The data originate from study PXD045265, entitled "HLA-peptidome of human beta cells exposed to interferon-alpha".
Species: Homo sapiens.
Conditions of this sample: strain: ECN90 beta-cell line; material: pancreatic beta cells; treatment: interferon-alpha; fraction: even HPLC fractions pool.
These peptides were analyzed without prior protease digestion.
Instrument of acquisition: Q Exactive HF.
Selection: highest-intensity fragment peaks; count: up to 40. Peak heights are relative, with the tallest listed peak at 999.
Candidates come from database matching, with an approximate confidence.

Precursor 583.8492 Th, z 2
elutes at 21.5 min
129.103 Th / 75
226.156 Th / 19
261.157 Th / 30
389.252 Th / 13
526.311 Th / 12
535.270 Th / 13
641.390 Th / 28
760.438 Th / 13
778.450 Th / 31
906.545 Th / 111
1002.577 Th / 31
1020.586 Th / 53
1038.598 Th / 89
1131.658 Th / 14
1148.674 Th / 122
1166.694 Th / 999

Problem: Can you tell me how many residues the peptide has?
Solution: The peptide is 9 residues long.

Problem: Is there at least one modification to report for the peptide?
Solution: No, nothing to report.

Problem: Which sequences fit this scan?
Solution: RLWGKHKNK (0.99)

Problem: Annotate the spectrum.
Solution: y_1-H2O 129.103, y_2 261.157, y_3 389.252, y_4 526.311, b_5 641.390, b_6-H2O 760.438, b_6 778.450, b_7 906.545, b_8-H2O 1002.577, b_8 1020.586, p 1166.694

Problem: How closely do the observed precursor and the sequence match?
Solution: Calculation gives m/z 583.8489, hence an error of +0.5 ppm.

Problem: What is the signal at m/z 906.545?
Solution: The peak at m/z 906.545 is b_7: the first 7 residues (RLWGKHK), charge 1+.

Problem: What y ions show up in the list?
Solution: y2, y3 and y4.